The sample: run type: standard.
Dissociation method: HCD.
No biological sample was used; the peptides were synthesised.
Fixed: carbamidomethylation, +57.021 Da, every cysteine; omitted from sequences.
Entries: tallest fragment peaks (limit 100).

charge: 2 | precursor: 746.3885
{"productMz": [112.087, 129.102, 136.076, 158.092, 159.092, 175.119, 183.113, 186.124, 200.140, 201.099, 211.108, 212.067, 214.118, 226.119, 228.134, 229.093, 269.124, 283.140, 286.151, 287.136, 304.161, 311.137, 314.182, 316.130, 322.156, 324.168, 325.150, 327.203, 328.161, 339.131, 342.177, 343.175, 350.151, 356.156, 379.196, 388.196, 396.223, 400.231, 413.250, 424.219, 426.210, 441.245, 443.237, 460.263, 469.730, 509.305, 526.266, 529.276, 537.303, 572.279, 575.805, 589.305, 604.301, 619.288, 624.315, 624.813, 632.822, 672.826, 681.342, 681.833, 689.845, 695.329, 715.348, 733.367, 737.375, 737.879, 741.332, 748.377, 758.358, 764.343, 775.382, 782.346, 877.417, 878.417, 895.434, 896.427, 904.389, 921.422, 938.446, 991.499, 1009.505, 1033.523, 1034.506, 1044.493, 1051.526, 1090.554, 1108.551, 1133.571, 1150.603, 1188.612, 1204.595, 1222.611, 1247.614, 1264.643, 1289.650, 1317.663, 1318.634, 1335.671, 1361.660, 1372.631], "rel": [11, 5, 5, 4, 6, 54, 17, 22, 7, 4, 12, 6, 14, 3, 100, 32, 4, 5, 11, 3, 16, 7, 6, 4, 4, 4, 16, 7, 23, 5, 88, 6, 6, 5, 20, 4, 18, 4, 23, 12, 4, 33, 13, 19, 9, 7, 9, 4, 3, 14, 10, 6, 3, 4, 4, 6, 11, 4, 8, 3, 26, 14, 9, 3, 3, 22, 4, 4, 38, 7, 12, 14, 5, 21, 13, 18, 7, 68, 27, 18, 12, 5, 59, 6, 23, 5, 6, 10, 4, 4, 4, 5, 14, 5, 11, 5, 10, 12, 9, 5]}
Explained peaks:
R-NH3 immonium 112.087
Y immonium 136.076
y1-NH3 158.092
W immonium 159.092
y1 175.119
internal NV-CO 186.124
a2 200.140
internal NN-CO 201.099
b2-NH3 211.108
internal NV 214.118
b2 228.134
internal NN 229.093
y2-H2O 286.151
y2-NH3 287.136
y2 304.161
a3 314.182
internal WE 316.130
internal YW-CO 322.156
b3-H2O 324.168
b3-NH3 325.150
internal NVI 327.203
internal NNV 328.161
b3 342.177
internal YW 350.151
y5-H2O++ 379.196
y5++ 388.196
a4 413.250
b4-NH3 424.219
b4 441.245
y3-NH3 443.237
y3 460.263
y6++ 469.730
y7++ 526.266
b5-NH3 537.303
y4-NH3 572.279
y8++ 575.805
y4 589.305
y9-NH3++ 624.315
y9-NH3++ isotope 624.813
y9++ 632.822
y10-NH3++ 681.342
y10++ 689.845
precursor-H2O++ 737.375
precursor-NH3++ 737.879
y5-NH3 758.358
y5 775.382
y6-NH3 921.422
y6 938.446
y7-H2O 1033.523
y7-NH3 1034.506
y7 1051.526
y8-NH3 1133.571
y8 1150.603
b9 1188.612
y9-NH3 1247.614
y9 1264.643
b10 1317.663
y10-NH3 1361.660
Ranked matches:
1. LNNVIYWERER (99%)
Molecular formula: C67H102N20O19
Calculated mass: 1490.7630 Da
Mass error: -0.4 ppm
Explained intensity: 75%
Bonds covered: 10 of 10
Neutral mass: 1490.762 Da
Residues the ladder does not order: none